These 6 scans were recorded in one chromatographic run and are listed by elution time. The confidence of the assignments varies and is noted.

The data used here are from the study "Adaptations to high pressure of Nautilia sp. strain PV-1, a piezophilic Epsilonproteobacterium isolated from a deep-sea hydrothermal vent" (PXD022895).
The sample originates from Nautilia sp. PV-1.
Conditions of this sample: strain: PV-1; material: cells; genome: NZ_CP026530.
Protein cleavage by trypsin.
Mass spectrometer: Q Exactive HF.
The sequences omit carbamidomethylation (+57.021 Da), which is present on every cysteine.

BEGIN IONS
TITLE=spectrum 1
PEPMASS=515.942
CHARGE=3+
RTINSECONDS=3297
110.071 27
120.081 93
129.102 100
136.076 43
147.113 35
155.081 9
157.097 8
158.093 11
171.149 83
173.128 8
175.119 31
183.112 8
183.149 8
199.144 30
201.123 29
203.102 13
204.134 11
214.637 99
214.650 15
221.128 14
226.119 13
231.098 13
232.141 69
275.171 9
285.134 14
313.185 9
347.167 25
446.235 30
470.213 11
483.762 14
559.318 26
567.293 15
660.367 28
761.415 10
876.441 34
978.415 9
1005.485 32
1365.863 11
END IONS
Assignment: VVVDKEN[Deamidated]TTIVDGR
P(correct): 99%
Alternatives: none in contention
Mods: deamidation on N7; Cleavages seen: 11 of 13; Stretches of unproven order: V3-D4
Marked peaks: 175.119 is y1+, 232.141 is y2+, 347.167 is y3+, 446.235 is y4+, 559.318 is y5+, 660.367 is y6+, 761.415 is y7+, 876.441 is y8+, 1005.485 is y9+, 567.293 is y10++, 199.144 is b2+, 158.093 is y1-NH3+, 171.149 is a2+, 203.102 is int TT

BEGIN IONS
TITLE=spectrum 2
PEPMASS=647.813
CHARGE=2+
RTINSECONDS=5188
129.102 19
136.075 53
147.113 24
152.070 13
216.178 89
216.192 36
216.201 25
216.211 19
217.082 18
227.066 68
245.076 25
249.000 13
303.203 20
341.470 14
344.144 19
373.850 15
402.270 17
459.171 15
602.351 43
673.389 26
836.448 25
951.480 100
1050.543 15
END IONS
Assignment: [Acetyl]-DSVDYAAEVGVK
P(correct): 90%
Alternatives: none in contention
Mods: acetylation on the N-terminus; Cleavages seen: 8 of 11; Stretches of unproven order: D1-S2, A7-E8, G10-V11
Marked peaks: 147.113 is y1+, 303.203 is y3+, 402.270 is y4+, 602.351 is y6+, 673.389 is y7+, 836.448 is y8+, 951.480 is y9+, 1050.543 is y10+, 245.076 is b2+, 344.144 is b3+, 459.171 is b4+, 129.102 is y1-H2O+, 227.066 is b2-H2O+, 217.082 is a2+, 136.075 is immonium Y

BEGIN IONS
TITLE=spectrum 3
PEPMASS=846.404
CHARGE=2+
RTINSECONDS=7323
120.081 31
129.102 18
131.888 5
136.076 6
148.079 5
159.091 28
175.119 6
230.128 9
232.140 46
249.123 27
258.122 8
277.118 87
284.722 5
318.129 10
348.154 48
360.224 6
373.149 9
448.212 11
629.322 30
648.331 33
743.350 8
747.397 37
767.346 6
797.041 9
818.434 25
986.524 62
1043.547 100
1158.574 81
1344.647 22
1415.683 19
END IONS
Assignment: not identified

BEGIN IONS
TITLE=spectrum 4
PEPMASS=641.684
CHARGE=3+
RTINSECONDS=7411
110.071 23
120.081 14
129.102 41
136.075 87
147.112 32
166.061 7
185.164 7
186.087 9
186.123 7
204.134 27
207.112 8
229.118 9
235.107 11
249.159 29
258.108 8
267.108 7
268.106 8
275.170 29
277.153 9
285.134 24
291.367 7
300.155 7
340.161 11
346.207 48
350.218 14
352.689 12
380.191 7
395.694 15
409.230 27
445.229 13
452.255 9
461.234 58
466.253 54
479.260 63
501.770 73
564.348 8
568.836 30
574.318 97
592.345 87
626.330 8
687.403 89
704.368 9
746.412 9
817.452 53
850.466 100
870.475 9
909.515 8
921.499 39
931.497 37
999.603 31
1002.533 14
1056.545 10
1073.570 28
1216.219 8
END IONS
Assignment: unknown

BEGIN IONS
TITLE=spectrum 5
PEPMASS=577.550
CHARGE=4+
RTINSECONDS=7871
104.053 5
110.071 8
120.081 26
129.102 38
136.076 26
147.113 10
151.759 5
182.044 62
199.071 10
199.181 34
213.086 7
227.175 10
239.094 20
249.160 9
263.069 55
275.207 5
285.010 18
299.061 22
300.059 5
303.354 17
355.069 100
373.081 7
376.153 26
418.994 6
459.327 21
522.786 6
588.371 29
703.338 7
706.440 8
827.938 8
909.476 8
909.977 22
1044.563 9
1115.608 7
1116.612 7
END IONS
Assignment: DM[Oxidation]IIYSTTHLAPDMLEALKK with an M+1 precursor
P(correct): 99%
Alternatives: none in contention
Mods: oxidation on M2; Cleavages seen: 10 of 19; Stretches of unproven order: D1-M2, S6-L10, P12-L15, A17-L18
Marked peaks: 147.113 is y1+, 275.207 is y2+, 459.327 is y4+, 588.371 is y5+, 1044.563 is y9+, 522.786 is y9++, 1115.608 is y10+, 827.938 is y15++, 909.476 is y16++, 263.069 is b2+, 376.153 is b3+, 129.102 is y1-H2O+, 199.071 is b2-CH4SO+, 104.053 is immonium M, 110.071 is immonium H, 136.076 is immonium Y, 909.977 is y16++ isotope, 1116.612 is y10+ isotope

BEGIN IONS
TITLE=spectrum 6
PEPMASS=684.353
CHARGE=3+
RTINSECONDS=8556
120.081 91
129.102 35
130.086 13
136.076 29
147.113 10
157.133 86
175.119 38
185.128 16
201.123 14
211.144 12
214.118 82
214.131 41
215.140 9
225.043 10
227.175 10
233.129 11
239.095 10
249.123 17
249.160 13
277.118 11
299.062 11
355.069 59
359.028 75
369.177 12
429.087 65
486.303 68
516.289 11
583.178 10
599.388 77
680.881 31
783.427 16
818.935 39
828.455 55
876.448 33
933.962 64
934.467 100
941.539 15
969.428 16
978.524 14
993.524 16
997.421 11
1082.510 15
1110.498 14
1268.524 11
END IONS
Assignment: AIDDFEAGGVIINDIPTLR, carrying a sodium ion in place of a proton (+21.982 Da) at an undetermined site
P(correct): 90%
Alternatives: none in contention
Marked peaks: 175.119 is y1+, 486.303 is y4+, 599.388 is y5+, 828.455 is y7+, 941.539 is y8+, 818.935 is y15++, 876.448 is y16++, 933.962 is y17++, 185.128 is b2+, 997.421 is b10+, 1110.498 is b11+, 157.133 is a2+, 969.428 is a10+, 1082.510 is a11+, 211.144 is int IP, 214.118 is int GGV, 215.140 is int TL, 227.175 is int II, 120.081 is immonium F, 934.467 is y17++ isotope